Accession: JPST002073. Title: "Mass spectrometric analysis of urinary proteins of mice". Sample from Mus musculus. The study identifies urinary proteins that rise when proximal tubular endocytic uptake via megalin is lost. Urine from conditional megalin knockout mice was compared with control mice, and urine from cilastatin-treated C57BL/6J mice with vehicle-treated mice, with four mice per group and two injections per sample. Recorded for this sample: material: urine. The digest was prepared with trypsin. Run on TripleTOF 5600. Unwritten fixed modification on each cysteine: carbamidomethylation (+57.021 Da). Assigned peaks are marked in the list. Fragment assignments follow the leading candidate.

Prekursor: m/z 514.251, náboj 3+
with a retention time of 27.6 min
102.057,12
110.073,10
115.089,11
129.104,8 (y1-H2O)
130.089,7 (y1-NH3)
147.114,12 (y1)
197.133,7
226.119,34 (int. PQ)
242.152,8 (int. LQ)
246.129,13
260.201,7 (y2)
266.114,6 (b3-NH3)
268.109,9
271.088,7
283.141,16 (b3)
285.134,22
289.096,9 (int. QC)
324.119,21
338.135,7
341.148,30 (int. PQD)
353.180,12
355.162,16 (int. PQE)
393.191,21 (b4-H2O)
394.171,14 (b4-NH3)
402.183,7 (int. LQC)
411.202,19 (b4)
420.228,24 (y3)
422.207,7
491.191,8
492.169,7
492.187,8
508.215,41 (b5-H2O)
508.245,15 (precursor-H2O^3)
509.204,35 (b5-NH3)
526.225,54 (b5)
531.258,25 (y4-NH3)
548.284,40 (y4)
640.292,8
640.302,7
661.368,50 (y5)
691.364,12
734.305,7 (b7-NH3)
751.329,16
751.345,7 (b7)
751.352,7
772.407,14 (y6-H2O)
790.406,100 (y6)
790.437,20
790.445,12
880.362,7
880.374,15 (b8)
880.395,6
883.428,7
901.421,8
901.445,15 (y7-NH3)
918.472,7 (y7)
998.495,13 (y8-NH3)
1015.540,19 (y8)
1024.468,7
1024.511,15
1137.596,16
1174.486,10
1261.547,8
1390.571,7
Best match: QGPQDPQELQCIK
Confidence: 0.98
Formula: C64H105N19O23S
Calculated monoisotopic mass: 1539.7351 Da
Share of listed intensity explained: 67%
Bond coverage: 10 of 12
Protein match: Retinoic acid receptor responder protein 2 (Rarres2, Q9DD06)
Protein's organism: Mus musculus
Observed mass: 1539.731 Da